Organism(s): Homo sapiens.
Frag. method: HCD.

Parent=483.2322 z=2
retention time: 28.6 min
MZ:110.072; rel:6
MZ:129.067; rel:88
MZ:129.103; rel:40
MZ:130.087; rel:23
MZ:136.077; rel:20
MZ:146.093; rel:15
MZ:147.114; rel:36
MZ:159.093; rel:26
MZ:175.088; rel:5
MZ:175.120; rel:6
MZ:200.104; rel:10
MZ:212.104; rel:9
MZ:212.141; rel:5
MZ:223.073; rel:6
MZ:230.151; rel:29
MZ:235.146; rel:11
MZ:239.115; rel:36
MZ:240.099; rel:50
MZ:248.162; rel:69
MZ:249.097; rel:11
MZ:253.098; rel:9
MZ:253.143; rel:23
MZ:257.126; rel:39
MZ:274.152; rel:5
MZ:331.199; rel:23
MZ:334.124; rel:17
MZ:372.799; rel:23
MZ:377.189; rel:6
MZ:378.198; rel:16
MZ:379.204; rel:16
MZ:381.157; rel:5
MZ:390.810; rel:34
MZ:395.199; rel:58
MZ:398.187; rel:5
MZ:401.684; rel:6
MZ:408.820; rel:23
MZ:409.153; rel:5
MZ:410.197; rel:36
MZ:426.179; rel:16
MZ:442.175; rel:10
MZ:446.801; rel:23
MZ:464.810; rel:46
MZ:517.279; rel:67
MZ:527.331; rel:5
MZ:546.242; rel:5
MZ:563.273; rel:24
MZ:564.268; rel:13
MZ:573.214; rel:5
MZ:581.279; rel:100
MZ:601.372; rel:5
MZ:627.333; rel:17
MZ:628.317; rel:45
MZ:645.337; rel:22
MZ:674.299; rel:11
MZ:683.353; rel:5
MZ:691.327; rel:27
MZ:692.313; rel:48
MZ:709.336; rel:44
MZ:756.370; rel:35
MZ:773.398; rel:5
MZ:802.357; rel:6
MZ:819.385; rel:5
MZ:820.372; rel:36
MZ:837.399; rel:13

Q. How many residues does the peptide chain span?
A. Residue count: 8.

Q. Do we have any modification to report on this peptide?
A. Yes, it carries oxidation on M6.

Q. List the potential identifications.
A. GAQQWM(ox)TK
Confidence: confident, 99%

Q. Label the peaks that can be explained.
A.
m/z 147.11: y1
m/z 248.16: y2
m/z 395.20: y3
m/z 581.28: y4
m/z 709.34: y5
m/z 837.40: y6
m/z 129.07: b2
m/z 257.13: b3
m/z 129.10: y1-H2O
m/z 130.09: y1-NH3
m/z 230.15: y2-H2O
m/z 331.20: y3-CH4SO
m/z 377.19: y3-H2O
m/z 517.28: y4-CH4SO
m/z 563.27: y4-H2O
m/z 645.34: y5-CH4SO
m/z 691.33: y5-H2O
m/z 692.31: y5-NH3
m/z 773.40: y6-CH4SO
m/z 819.39: y6-H2O
m/z 820.37: y6-NH3
m/z 410.20: y6-H2O++
m/z 239.12: b3-H2O
m/z 240.10: b3-NH3
m/z 200.10: int AQ
m/z 334.12: int WM(ox)
m/z 159.09: imm W